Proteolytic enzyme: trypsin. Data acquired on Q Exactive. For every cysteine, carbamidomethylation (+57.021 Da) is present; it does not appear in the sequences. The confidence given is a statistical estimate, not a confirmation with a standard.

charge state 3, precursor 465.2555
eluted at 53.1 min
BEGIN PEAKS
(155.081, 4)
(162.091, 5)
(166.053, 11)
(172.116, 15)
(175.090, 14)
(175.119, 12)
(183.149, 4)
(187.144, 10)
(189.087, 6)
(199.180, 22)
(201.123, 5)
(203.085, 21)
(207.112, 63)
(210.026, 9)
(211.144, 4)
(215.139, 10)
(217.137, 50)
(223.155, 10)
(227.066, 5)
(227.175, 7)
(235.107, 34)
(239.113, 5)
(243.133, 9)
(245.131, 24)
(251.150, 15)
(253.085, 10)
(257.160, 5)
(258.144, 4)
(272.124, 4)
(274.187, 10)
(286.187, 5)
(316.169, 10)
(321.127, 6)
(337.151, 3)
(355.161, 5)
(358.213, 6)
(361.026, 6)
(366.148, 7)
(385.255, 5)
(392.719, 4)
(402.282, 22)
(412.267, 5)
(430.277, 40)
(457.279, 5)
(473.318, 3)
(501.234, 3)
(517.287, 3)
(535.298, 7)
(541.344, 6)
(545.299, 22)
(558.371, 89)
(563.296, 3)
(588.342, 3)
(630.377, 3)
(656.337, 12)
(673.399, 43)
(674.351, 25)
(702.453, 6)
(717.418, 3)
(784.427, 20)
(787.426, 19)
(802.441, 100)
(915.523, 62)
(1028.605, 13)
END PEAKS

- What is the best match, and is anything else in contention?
  YAMLIEDGVVRK
How sure: 99%

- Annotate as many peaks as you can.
  175.090 is int. AM-28 | 199.180 is int. LI-28 | 203.085 is int. AM | 207.112 is a2 | 215.139 is int. IE-28 | 217.137 is int. ML-28 | 227.175 is int. LI | 235.107 is b2 | 243.133 is int. IE | 245.131 is int. ML | 272.124 is int. DGV | 286.187 is y2-17 | 316.169 is int. AML | 358.213 is int. MLI | 366.148 is b3 | 385.255 is y3-17 | 392.719 is y7-18^2 | 402.282 is y3 | 412.267 is int. GVVR | 541.344 is y5-17 | 558.371 is y5 | 673.399 is y6 | 784.427 is y7-18 | 802.441 is y7 | 915.523 is y8 | 1028.605 is y9

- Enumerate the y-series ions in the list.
  y3, y5, y6, y7, y8 and y9.

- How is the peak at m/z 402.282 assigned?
  The ion y3 gives the peak at m/z 402.282; it corresponds to the last 3 residues (VRK), charge 1+.